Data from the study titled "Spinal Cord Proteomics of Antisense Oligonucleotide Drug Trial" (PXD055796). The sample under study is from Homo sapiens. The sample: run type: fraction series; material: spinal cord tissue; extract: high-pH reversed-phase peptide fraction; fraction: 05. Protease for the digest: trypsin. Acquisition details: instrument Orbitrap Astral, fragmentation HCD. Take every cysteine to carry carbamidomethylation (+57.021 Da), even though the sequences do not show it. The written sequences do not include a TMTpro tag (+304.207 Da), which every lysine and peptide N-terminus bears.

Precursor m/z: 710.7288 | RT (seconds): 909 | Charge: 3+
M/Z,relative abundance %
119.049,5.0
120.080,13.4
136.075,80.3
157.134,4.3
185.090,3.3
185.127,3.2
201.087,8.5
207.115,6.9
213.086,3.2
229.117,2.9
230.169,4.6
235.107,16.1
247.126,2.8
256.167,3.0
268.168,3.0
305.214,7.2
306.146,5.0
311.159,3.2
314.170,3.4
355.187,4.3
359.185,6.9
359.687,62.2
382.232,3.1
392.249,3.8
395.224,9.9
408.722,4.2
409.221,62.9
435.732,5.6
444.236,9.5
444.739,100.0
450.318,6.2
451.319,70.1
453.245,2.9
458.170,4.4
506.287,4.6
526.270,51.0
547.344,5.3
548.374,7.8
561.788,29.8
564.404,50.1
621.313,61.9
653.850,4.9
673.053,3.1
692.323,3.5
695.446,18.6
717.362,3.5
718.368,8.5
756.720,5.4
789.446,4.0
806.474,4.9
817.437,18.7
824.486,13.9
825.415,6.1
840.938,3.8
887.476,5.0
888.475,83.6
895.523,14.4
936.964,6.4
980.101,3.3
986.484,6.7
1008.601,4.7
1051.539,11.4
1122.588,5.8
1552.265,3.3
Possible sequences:
1. SNDPVAYALAEMLK (confidence 99%)
PTMs: only the fixed ones; Formula: C83[13C]14H158N18[15N]4O28S; Calculated monoisotopic mass: 2129.1688 Da; Bonds covered: 13 of 13; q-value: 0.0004; Source protein: Tropomodulin-1 (TMOD1, P28289); Position in protein: 236-249; Organism: Homo sapiens; Observed mass: 2129.165 Da; Order not shown by the fragments: none
Annotation: b6 at 888.475, Imm-Y at 136.075, y1 at 451.319, b3 at 621.313, y2 at 564.404, b5 at 817.437, y3 at 695.446, internal-AY at 235.107, y5 at 895.523, y4 at 824.486, b7 at 1051.539, internal-AE at 201.087, b4 at 718.368, tag ion at 305.214, b8 at 1122.588, internal-AYA at 306.146, y4-H2O at 806.474, y6 at 1008.601, b2 at 506.287, internal-AL-CO at 157.134, a5 at 789.446, b1 at 392.249, internal-LAE at 314.170, internal-DP-CO at 185.090, internal-AL at 185.127, internal-DP at 213.086, internal-PVA at 268.168, internal-ALA at 256.167